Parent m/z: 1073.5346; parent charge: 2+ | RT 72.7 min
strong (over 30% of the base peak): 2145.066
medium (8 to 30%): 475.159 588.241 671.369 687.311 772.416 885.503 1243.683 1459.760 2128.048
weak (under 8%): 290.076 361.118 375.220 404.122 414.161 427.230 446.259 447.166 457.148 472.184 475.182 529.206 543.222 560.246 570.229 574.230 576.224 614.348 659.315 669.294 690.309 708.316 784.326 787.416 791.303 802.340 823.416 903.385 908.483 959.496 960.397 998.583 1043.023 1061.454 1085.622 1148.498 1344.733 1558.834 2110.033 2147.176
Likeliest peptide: GGC(cam)EAIVDTGTSLITGPAAEVK
Posterior probability: 99%
Elemental formula: C90H152N24O34S
Monoisotopic mass: 2145.0623 Da
Precursor mass error: -3.6 ppm
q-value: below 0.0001
Residues whose order the peaks leave open: G1-E4, P17-A18, E20-K22
Identified fragments:
588.24,b6
772.42,y8
475.16,b5
687.31,b7
671.37,y7
1243.68,y13
885.50,y9
1459.76,y15
802.34,b8
570.23,b6-H2O
1558.83,y16
903.39,b9
1344.73,y14
1061.45,b11
998.58,y10
614.35,y6
560.25,a6
659.32,a7
669.29,b7-H2O
447.17,a5
446.26,y4
1085.62,y11
404.12,b4
960.40,b10
361.12,internal-C(cam)EA
375.22,y3
784.33,b8-H2O
457.15,b5-H2O

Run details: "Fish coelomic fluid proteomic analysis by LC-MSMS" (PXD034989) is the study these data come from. The peptides come from proteins digested with trypsin. Note that the instrument was timsTOF Pro.